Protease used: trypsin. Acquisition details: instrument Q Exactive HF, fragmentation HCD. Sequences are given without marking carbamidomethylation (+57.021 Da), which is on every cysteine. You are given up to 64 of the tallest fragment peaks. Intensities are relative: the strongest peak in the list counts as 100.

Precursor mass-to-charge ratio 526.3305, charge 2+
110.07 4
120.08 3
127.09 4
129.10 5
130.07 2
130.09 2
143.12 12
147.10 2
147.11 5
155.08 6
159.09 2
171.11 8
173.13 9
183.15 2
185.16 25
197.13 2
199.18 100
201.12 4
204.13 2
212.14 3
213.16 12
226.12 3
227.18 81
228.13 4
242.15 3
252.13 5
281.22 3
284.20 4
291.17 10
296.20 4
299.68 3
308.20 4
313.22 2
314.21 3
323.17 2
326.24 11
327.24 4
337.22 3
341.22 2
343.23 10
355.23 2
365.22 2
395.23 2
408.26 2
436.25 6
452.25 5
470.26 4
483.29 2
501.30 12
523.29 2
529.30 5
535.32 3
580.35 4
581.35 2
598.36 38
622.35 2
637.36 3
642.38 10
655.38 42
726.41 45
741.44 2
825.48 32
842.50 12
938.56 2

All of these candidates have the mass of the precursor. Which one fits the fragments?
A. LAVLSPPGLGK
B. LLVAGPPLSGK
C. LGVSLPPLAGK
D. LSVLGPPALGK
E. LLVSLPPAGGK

The answer is B, LLVAGPPLSGK. A count of matched b and y ions gives 5 for A, 12 for B, 4 for C, 4 for D and 7 for E.

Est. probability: 0.99
Fragment annotation: 147.11 y1 +K, 204.13 y2 +G, 291.17 y3 +S, 501.30 y5 +PL, 598.36 y6 +P, 299.68 y6 2+, 655.38 y7 +G, 726.41 y8 +A, 825.48 y9 +V, 938.56 y10 +L, 227.18 b2 +LL, 326.24 b3 +V, 129.10 y1-H2O, 130.09 y1-NH3, 483.29 y5-H2O, 242.15 y5-H2O 2+, 637.36 y7-H2O, 199.18 a2, 127.09 int. GP-CO, 143.12 int. VA-CO, 155.08 int. GP, 171.11 int. VA, 173.13 int. LS-CO, 185.16 int. LV-CO, 201.12 int. LS, 213.16 int. LV, 226.12 int. AGP, 228.13 int. VAG, 252.13 int. GPP, 284.20 int. LVA, 308.20 int. PPL, 323.17 int. AGPP, 341.22 int. LVAG, 365.22 int. GPPL, 395.23 int. PPLS, 452.25 int. PPLSG